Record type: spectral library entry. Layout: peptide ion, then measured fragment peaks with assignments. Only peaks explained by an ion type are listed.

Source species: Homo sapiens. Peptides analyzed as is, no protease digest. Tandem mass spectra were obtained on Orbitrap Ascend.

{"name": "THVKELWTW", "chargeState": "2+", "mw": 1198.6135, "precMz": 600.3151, "mass": [110.072, 159.092, 205.097, 239.114, 288.135, 306.145, 338.182, 438.739, 489.264, 577.310, 595.321, 708.407, 862.445, 866.488, 894.488, 961.514, 967.538, 977.517, 995.537, 1098.575, 1199.621], "y": [9, 27, 36, 64, 11, 60, 35, 7, 15, 12, 8, 24, 20, 37, 60, 55, 40, 8, 82, 26, 100], "ann": ["Imm-H", "Imm-W", "y1", "b2", "y2-H2O", "y2", "b3", "b7-H2O++", "b8-H2O++", "b5-H2O", "b5", "b6", "y6", "a7", "b7", "y7", "a8", "b8-H2O", "b8", "y8", "prec"]}
Confidence in the match: high, 99%

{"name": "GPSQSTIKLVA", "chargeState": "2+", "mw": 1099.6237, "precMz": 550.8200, "mass": [127.087, 155.082, 189.124, 242.114, 370.172, 430.303, 456.761, 506.295, 644.434, 653.326, 671.337, 731.467, 799.429, 884.520, 894.505, 912.516, 946.559], "y": [25, 13, 22, 14, 13, 18, 25, 11, 11, 13, 14, 16, 24, 32, 34, 100, 27], "ann": ["a2", "b2", "y2", "b3", "b4", "y4", "b9++", "b10++", "y6", "b7-H2O", "b7", "y7", "b8", "a9", "b9-H2O", "b9", "y9"]}
Confidence in the match: high, 99%

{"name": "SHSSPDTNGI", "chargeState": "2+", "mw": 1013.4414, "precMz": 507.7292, "mass": [110.071, 132.102, 189.123, 213.087, 225.098, 294.120, 312.131, 381.152, 399.163, 404.665, 433.177, 593.231, 598.281, 611.242, 694.280, 712.291, 772.348, 808.323, 826.336, 865.342, 866.336, 883.357], "y": [10, 13, 32, 13, 91, 9, 21, 42, 33, 8, 8, 10, 12, 66, 39, 59, 8, 12, 44, 18, 29, 100], "ann": ["Imm-H", "y1", "y2", "internal PD", "b2", "b3-H2O", "b3", "b4-H2O", "b4", "b8-H2O++", "b9-H2O++", "b6-H2O", "y6-H2O", "b6", "b7-H2O", "b7", "y8-H2O", "b8-H2O", "b8", "b9-H2O", "b9-NH3", "b9"]}
Confidence in the match: high, 99%